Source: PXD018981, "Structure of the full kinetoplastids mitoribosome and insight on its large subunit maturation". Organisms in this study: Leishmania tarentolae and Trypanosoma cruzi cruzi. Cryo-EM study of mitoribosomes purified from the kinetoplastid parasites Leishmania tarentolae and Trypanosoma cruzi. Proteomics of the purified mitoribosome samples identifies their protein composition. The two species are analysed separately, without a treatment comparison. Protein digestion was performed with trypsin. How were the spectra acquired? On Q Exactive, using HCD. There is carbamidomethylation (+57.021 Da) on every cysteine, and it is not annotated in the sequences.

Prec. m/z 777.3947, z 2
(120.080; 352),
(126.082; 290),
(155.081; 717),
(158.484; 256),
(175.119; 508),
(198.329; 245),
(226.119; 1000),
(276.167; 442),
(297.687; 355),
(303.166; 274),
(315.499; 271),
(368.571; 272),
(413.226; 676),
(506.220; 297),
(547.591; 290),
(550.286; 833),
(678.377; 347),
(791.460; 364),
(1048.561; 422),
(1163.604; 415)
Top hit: ATAFDEQLKHHTR
P(correct): 99%
Runners-up: -
Formula: C67H104N22O21 | Calculated monoisotopic mass: 1552.7746 Da | Mass error: +0.1 ppm | Bonds covered: 8 of 12 | Precursor neutral mass: 1552.775 Da | Order not shown by the fragments: A1-F4, E6-Q7
Interpreted peaks: 120.080 [F immonium]; 155.081 [b2-H2O]; 175.119 [y1]; 226.119 [b3-H2O]; 276.167 [y2]; 413.226 [y3]; 506.220 [b5]; 550.286 [y4]; 678.377 [y5]; 791.460 [y6]; 1048.561 [y8]; 1163.604 [y9]